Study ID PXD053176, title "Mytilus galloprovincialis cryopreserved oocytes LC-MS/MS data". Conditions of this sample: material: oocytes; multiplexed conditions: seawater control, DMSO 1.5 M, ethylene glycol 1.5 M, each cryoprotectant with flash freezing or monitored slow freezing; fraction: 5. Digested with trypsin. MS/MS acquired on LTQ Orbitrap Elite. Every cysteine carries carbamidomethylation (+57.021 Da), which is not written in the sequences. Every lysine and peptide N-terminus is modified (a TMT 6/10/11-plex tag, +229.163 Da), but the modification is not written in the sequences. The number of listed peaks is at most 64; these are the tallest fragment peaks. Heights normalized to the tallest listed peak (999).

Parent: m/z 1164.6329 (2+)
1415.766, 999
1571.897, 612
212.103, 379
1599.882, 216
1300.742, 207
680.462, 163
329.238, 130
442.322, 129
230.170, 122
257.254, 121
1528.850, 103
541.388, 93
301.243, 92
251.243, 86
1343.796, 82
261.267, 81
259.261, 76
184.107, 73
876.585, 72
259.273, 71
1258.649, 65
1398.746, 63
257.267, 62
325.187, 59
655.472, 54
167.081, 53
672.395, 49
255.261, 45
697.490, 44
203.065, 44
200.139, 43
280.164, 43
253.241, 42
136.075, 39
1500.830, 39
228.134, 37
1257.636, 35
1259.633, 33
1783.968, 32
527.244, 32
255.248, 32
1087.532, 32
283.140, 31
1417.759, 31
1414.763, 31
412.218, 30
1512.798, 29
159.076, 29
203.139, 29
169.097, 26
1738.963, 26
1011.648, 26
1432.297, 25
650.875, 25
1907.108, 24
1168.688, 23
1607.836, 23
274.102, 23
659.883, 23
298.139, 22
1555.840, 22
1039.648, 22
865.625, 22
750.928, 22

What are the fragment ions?
- 203.139: y2 +AL
- 329.238: b1 +V
- 442.322: b2 +I
- 541.388: b3 +V
- 697.490: b4 +R
- 1300.742: b9
- 650.875: b9 2+
- 1415.766: b10 +D
- 1528.850: b11 +L
- 1599.882: b12 +A
- 680.462: b4-NH3
- 876.585: b6-NH3
- 1039.648: b7-NH3
- 1168.688: b8-NH3
- 1398.746: b10-NH3
- 301.243: a1
- 1571.897: a12
- 169.097: int AP
- 184.107: int PN-CO
- 200.139: int NI-CO
- 203.065: int SD
- 212.103: int PN
- 228.134: int NI
- 274.102: int SDA
- 283.140: int APN
- 325.187: int PNI
- 412.218: int PNIS
- 527.244: int PNISD
- 136.075: Imm-Y
- 230.170: cleaved tag

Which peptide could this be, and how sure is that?
VIVRPVYEDDLAPNISDAL [0.99]

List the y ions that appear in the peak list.
y2.

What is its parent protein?
Uncharacterized protein (MGAL_10B021921, A0A8B6EXQ9), residues 206 to 224.

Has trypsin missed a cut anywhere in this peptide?
Zero missed sites.